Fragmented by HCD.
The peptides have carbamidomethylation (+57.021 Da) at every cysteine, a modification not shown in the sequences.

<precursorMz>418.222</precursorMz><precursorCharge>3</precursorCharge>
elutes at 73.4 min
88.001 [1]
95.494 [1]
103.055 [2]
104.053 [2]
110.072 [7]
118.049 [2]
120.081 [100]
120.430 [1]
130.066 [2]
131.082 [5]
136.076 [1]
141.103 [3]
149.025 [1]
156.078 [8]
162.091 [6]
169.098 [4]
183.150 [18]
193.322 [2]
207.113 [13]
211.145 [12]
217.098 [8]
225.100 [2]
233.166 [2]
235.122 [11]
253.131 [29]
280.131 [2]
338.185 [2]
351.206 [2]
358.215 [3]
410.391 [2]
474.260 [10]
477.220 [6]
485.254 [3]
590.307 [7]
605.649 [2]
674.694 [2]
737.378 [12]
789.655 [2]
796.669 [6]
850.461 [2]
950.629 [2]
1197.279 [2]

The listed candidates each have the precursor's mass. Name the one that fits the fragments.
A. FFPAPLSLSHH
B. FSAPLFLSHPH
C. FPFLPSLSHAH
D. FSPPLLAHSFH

Select B (FSAPLFLSHPH). Matched ions (b and y): 1 for A, 7 for B, 1 for C and 1 for D.

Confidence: 99%
Peak identities: 110.07 immonium H, 120.08 immonium F, 141.10 int(AP-CO), 156.08 y1, 169.10 int(AP), 183.15 int(PL-CO), 207.11 a2, 211.15 int(PL), 217.10 b2-H2O, 225.10 int(SH), 235.12 y2-H2O, 253.13 y2, 338.19 int(LSH), 358.22 int(PLF), 474.26 y8++, 477.22 y4, 485.25 int(FLSH), 590.31 y5, 737.38 y6, 850.46 y7